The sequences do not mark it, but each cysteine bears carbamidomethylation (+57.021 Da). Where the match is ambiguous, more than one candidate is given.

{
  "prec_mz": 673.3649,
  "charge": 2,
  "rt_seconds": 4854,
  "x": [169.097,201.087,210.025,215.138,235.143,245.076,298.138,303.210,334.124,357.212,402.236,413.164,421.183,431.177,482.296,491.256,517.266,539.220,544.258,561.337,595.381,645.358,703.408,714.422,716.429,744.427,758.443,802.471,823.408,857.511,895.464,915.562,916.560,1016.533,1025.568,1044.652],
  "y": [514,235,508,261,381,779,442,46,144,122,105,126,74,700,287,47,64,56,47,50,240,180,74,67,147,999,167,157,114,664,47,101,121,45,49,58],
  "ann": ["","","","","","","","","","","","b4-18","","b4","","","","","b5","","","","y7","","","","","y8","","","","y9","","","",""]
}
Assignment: TEEALVAKLGVTD
Estimated confidence: low
Measured neutral mass: 1344.715 Da

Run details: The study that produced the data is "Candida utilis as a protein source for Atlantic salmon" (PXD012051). Species: Salmo salar. Plasma diluted to 40 µg protein, in-solution trypsin digestion, ZipTip C18 cleanup; nanoLC on 50 cm Acclaim PepMap C18 coupled to Q Exactive, DDA top-10 HCD, label-free MS1 quantification with MaxQuant. Sample details: material: blood plasma. Digestion of the proteins employed trypsin. MS instrument: Q Exactive.